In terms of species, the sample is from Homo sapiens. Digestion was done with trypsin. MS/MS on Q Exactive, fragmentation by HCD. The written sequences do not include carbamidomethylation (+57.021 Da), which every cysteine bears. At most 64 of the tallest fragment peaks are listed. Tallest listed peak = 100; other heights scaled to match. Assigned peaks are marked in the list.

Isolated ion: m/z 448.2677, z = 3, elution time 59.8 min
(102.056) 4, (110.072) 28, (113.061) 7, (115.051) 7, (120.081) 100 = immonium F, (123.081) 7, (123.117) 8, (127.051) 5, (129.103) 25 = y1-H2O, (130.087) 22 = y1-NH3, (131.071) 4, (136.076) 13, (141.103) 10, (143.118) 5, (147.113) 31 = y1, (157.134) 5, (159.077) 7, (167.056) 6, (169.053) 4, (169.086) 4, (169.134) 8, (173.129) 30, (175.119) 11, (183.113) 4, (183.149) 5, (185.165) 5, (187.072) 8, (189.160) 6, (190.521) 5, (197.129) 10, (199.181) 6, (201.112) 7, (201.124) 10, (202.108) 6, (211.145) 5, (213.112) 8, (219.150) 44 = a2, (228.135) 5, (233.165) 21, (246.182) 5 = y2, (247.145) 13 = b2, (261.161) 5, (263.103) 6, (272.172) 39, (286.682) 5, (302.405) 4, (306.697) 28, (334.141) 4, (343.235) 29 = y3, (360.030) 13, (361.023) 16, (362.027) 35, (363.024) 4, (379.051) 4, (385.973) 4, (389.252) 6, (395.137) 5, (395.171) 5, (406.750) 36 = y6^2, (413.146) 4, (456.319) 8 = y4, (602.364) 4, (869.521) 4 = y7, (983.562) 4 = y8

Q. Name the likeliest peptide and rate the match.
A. VFLNGNK[GG]LPVK (prob. 99%)

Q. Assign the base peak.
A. It is immonium F at m/z 120.081: the immonium ion of phenylalanine.

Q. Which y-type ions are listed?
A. y1, y2, y3, y4, y6, y7 and y8.